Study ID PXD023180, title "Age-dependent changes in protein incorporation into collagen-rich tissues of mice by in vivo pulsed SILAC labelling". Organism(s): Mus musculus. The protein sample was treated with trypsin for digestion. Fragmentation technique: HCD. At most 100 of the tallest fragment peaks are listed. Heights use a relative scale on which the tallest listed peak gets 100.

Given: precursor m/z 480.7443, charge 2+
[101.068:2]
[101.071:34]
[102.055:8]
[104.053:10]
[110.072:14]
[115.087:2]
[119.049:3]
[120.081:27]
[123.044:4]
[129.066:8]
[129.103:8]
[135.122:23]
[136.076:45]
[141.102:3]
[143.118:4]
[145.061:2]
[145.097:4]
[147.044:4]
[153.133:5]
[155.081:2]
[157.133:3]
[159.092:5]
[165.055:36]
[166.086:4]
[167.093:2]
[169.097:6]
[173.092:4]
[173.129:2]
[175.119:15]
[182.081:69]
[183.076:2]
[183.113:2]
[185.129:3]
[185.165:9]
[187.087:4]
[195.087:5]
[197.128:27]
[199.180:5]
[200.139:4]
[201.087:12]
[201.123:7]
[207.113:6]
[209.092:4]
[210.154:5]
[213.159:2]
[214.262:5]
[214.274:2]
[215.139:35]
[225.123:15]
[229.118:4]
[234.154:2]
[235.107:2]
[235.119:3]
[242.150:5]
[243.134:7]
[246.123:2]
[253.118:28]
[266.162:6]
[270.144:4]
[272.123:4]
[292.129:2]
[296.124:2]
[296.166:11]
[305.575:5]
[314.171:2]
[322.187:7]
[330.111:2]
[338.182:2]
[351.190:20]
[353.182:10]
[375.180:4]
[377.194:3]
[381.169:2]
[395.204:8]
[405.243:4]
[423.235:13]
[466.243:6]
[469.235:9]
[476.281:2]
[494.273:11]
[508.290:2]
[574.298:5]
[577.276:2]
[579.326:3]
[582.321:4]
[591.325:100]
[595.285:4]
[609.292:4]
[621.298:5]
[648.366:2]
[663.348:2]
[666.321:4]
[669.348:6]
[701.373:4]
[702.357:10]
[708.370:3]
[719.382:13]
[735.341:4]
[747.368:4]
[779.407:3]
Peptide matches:
1. SGFSLGSDGK(+6.02) (unlikely, 30%)
Measured neutral mass: 959.474 Da
Ions assigned: 153.133 y1 | 210.154 y2 | 469.235 y5 | 235.119 y5(2+) | 582.321 y6 | 669.348 y7 | 145.061 b2 | 292.129 b3 | 135.122 y1-18 | 120.081 immonium F